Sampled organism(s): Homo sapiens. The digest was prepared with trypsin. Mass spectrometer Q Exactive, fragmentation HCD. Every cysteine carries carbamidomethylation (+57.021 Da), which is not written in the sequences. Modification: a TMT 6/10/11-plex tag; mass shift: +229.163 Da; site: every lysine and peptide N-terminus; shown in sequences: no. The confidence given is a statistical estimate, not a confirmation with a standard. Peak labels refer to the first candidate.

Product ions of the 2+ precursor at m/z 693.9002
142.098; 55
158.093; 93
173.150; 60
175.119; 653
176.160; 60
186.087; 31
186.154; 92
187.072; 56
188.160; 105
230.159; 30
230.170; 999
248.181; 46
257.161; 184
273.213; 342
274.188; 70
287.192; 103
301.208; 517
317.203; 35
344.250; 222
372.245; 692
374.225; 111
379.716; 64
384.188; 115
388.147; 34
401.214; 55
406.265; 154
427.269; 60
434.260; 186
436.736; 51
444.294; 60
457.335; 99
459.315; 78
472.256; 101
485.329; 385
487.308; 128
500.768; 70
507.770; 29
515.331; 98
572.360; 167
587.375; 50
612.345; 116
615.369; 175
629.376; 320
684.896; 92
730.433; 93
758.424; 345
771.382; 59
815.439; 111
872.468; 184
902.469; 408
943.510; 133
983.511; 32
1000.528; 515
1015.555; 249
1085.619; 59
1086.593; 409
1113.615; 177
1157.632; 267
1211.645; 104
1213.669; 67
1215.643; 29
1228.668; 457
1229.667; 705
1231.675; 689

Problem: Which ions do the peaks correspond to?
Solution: y1+ +R (175.12) | y2+ +V (274.19) | y4+ +GL (444.29) | y5+ +A (515.33) | y7++ +EN (379.72) | y8+ +G (815.44) | y9+ +S (902.47) | y10+ +I (1015.56) | y11+ +A (1086.59) | b1+ +A (301.21) | b2+ +A (372.25) | b3+ +I (485.33) | b4+ +S (572.36) | b6+ +GE (758.42) | b7+ +N (872.47) | b8+ +A (943.51) | b9+ +G (1000.53) | b10+ +L (1113.62) | y1-NH3+ (158.09) | y2-NH3+ (257.16) | y4-NH3+ (427.27) | y6-NH3+ (612.35) | a1+ (273.21) | a2+ (344.25) | a3+ (457.34) | a6+ (730.43) | a10+ (1085.62) | parent-H2O++ (684.90) | internal-NA (186.09) | internal-GE (187.07) | internal-SGEN (388.15) | cleaved tag (230.17)

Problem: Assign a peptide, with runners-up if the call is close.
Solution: AAISGENAGLVR
Confidence in the match: near certain, 99%

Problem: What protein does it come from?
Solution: Inter-alpha-trypsin inhibitor heavy chain H1 (ITIH1, P19827), residues 126 to 137.